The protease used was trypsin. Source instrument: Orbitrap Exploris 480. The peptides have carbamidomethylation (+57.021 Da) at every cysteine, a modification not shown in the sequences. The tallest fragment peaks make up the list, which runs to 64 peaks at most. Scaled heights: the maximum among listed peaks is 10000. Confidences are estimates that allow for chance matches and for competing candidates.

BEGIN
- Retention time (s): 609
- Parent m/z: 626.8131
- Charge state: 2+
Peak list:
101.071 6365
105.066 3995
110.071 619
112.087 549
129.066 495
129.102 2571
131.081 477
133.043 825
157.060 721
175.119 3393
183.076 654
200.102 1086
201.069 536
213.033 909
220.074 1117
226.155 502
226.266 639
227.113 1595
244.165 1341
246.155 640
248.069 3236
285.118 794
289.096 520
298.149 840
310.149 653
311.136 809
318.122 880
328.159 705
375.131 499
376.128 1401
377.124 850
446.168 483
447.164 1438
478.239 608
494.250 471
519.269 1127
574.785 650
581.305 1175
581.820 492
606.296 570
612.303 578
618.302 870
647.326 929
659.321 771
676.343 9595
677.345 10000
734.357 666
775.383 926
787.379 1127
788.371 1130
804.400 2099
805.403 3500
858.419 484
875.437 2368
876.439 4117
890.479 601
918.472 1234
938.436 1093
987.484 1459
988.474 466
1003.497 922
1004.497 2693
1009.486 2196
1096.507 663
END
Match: SRAYQQALCR
Reliability: very strong, 99%
Modifications: only the fixed ones
Molecular formula: C51H85N19O16S
Calculated mass: 1251.6142 Da
Precursor error: -2.1 ppm
Backbone bonds with an ion: 8 of 9
Observed mass: 1251.612 Da
Labelled peaks: immonium Q 101.071 | immonium R-NH3 112.087 | immonium C(cam) 133.043 | y1 175.119 | b2-NH3 227.113 | b3-NH3 298.149 | y2-NH3 318.122 | internal-QQA 328.159 | b4 478.239 | y4 519.269 | y9-NH3++ 574.785 | b5 606.296 | prec-NH3++ 618.302 | y5 647.326 | b6 734.357 | y6 775.383 | b7-H2O 787.379 | b7-NH3 788.371 | b7 805.403 | a8 890.479 | b8 918.472 | y7 938.436 | y8 1009.486
Probably co-isolated: SCQAQPTTMAR (2+, m/z 625.78): y2 246.155 | b2 248.069 | b3 376.128 | b4 447.164 | y6 676.343 | y7 804.400 | y8 875.437 | y9 1003.497